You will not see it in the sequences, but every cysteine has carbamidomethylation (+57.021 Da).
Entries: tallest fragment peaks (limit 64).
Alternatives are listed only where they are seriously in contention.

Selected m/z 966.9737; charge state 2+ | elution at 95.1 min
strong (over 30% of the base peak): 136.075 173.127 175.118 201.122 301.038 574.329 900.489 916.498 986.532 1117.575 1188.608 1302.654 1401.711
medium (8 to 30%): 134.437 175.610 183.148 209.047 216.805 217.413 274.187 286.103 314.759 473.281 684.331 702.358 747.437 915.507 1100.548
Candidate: DLTDSVNAMANNLTAQVR (0.99)
Mods: none
Molecular formula: C78H133N25O30S
Matched intensity: 57%
From protein: histidine kinase (NITMOv2_2703, A0A0K2GE31)
Observed mass: 1931.933 Da
Ion assignments: y1 (175.118), a2 (201.122), y2 (274.187), y4 (473.281), y5 (574.329), y8 (915.507), y9 (986.532), y10-NH3 (1100.548), y10 (1117.575), y11 (1188.608), y12 (1302.654), y13 (1401.711)

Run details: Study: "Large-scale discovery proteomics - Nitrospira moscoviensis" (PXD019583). Taxon: Nitrospira moscoviensis. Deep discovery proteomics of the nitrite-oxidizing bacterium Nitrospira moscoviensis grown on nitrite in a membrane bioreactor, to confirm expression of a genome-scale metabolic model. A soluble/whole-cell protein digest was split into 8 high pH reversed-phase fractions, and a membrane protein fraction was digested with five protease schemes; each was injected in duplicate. Conditions of this sample: run type: fraction series; strain: M-1; genome: NZ_CP011801.1; material: cells; medium: NOB mineral salts medium with nitrite; setting: membrane bioreactor, steady state; extract: soluble protein fraction, high pH reversed-phase fractionated; fraction: high pH fraction 8. Digestion protease: trypsin. Instrument used: Q Exactive.